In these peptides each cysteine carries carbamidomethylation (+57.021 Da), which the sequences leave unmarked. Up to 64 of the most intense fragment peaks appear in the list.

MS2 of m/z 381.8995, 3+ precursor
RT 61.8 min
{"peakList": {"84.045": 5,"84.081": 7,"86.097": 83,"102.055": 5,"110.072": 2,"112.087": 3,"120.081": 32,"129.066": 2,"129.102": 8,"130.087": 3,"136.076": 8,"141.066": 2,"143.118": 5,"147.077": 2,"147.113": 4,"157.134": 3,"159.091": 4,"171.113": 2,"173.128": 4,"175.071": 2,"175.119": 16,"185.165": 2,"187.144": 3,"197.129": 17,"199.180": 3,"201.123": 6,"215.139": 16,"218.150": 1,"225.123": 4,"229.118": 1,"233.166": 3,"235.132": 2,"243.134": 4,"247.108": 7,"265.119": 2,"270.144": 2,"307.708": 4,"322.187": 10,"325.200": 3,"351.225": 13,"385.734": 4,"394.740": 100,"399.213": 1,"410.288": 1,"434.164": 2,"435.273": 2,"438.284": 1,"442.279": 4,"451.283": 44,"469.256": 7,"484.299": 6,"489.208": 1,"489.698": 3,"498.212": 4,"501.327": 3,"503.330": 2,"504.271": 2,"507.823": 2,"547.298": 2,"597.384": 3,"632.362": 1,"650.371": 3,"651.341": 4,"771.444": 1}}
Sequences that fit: {"ELISSLGLRR": "confident, 99%"}
Modified residues: none
Formula: C49H90N16O15
Mass error: -0.4 ppm
Share of listed intensity explained: 67%
Cleavages seen: 7 of 9
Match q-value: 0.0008
Observed mass: 1142.677 Da
Residues whose order the peaks leave open: G7-R9
Peaks accounted for:
84.045: immonium E-H2O
86.097: immonium L/I
102.055: a1
112.087: immonium R-NH3
143.118: int LG-CO
147.077: int SS-CO
171.113: int LG
173.128: int IS-CO
175.071: int SS
175.119: y1
201.123: int IS
215.139: a2
225.123: b2-H2O
243.134: b2
307.708: y5++
351.225: y6++
385.734: y7-H2O++
394.740: y7++
442.279: y8-H2O++
451.283: y8++
484.299: y4-NH3
501.327: y4
507.823: y9++
597.384: y5-NH3
771.444: y7-NH3

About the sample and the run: The digesting enzyme was trypsin.